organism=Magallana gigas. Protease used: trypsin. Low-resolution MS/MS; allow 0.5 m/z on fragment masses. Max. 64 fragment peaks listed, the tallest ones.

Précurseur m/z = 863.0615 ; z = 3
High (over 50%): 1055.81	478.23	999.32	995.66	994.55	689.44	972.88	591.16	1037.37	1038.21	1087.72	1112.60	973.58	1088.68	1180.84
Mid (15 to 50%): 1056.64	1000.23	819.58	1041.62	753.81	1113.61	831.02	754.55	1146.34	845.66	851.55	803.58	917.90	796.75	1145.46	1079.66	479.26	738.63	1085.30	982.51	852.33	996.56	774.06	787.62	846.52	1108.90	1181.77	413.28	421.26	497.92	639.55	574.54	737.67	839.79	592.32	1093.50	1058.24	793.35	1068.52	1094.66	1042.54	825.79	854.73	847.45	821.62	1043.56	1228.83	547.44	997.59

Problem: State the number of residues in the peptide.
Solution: 23 amino acid residues.

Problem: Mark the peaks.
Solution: 421.26 = y3 +C(cam)NK; 478.23 = y4 +G; 754.55 = y6 +YI; 982.51 = y8 +LD; 738.63 = y12++; 774.06 = y13++ +A; 1145.46 = y20++; 1180.84 = y21++ +A; 413.28 = b4; 1041.62 = b10; 1112.60 = b11 +A; 803.58 = b15++; 917.90 = b17++ +LD; 999.32 = b18++ +Y; 1055.81 = b19++ +I; 821.62 = y14-H2O++; 479.26 = y4 iso1; 1042.54 = b10 iso1

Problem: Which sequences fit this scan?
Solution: NIANPTGM(ox)LLASC(cam)DMLDYIGC(cam)NK 99%

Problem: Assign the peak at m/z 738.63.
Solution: The annotation at m/z 738.63 is y12++, which stands for the last 12 residues (SCDMLDYIGCNK), charge 2+.

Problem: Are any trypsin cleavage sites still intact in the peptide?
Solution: Count: 0.

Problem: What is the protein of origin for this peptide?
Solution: Isopropylmalate dehydrogenase-like domain-containing protein (A0A8W8LKX5), residues 297 to 319 (shared; other genes: 3).